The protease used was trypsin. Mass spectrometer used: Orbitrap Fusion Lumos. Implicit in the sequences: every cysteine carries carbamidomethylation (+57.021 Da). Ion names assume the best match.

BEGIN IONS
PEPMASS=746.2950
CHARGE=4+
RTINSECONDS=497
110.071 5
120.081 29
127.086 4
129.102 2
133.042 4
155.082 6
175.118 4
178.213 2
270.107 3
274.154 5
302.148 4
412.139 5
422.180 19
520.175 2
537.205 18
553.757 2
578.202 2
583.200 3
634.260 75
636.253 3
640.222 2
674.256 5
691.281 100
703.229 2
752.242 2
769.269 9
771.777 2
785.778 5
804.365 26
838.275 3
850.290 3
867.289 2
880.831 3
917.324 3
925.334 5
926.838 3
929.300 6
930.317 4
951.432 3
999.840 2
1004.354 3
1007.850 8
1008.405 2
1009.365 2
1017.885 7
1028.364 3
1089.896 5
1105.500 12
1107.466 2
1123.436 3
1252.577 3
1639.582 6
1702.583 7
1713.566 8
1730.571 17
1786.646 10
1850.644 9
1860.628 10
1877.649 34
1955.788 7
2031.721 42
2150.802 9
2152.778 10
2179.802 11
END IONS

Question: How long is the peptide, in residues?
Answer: Its length is 26 residues.

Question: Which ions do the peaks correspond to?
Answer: 175.12 is y1 | 422.18 is y3 | 537.21 is y4 | 634.26 is y5 | 691.28 is y6 | 804.37 is y7 | 951.43 is y8 | 1105.50 is y10 | 1252.58 is y11 | 412.14 is b3 | 583.20 is b5 | 640.22 is b6 | 769.27 is b7 | 929.30 is b8 | 1028.36 is b9 | 785.78 is b14++ | 1730.57 is b15 | 1877.65 is b16 | 2031.72 is b18 | 1089.90 is b19++ | 520.18 is y4-NH3 | 674.26 is y6-NH3 | 752.24 is b7-NH3 | 578.20 is b11-NH3++ | 1713.57 is b15-NH3 | 1860.63 is b16-NH3 | 930.32 is b16-H2O++ | 1007.85 is b18-NH3++ | 1702.58 is a15 | 127.09 is int(PG-CO) | 155.08 is int(PG) | 270.11 is int(GPD) | 302.15 is int(FPG) | 110.07 is imm H | 120.08 is imm F | 133.04 is imm C(cam)

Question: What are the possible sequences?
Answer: {"NCHGNGECVSGTCHCFPGFLGPDCSR": "very high, 99%"}